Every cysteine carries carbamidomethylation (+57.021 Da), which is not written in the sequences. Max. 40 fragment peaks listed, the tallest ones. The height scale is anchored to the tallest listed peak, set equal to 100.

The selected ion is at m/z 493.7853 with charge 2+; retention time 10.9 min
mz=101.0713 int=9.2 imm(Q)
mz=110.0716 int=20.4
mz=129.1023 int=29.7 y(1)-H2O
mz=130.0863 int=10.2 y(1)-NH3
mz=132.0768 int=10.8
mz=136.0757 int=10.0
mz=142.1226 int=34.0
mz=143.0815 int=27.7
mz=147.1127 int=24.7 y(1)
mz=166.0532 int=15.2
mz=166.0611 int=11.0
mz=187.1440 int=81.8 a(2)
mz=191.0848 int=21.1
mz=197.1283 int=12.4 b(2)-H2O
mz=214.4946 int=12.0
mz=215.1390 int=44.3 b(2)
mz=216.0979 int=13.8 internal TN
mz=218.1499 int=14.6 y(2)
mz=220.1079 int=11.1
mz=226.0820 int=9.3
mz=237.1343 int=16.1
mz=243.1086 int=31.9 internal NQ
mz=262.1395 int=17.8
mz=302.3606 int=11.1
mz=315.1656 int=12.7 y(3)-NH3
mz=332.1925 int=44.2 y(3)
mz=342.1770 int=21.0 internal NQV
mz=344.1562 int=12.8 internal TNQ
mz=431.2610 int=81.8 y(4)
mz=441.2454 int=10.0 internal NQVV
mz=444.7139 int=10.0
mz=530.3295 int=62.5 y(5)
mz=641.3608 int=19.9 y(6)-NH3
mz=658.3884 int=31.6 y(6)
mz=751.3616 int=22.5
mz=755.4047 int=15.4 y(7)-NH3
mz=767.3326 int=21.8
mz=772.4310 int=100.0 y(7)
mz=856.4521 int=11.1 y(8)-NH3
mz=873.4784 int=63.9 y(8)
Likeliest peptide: ITNQVVNAK
Confidence: 0.99
Close rivals: nothing close
Modifications: none | Molecular formula: C42H75N13O14 | Calculated mass: 985.5556 Da | Mass error: +0.4 ppm | Cleavages seen: 8 of 8 | Precursor neutral mass: 985.556 Da | Specificity: one end was not made by the enzyme

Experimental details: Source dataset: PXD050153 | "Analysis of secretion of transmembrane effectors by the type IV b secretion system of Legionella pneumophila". The sample analysed here came from Legionella pneumophila. The study asks how transmembrane-domain effectors of Legionella pneumophila are secreted by the type IVb (Dot/Icm) secretion system. Bacterial crude membranes were separated on a sucrose density gradient into 12 fractions, and fractions were analysed by in-gel digestion and LC-MS/MS to profile effector localisation. Some inner membrane samples were urea-extracted before analysis. Protein cleavage by trypsin. Fragmentation was carried out by HCD, with Q Exactive as the instrument.